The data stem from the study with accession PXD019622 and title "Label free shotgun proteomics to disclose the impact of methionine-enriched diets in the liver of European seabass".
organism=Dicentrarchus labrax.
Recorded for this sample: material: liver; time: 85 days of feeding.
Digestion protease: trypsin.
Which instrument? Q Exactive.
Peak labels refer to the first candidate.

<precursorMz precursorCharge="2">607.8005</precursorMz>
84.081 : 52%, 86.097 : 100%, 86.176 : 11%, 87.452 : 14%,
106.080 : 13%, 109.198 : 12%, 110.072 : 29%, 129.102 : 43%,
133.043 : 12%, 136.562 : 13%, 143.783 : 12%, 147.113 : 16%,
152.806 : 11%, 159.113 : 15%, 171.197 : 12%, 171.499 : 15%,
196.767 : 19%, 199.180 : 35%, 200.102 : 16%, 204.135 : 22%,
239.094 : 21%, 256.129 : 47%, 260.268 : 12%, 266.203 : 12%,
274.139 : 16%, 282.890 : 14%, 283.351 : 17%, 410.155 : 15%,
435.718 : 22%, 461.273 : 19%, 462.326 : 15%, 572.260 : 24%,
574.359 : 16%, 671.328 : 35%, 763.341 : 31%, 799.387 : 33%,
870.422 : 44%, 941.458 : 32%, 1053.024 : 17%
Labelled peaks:
572.260	y4
671.328	y5
799.387	y6
870.422	y7
435.718	y7++
941.458	y8
274.139	b3
256.129	b3-H2O
110.072	Imm-H
Possible sequences:
* SSVAAQVEHMR - near certain
Mods: none
Intensity explained: 31%
Order not shown by the fragments: S1-V3, E8-R11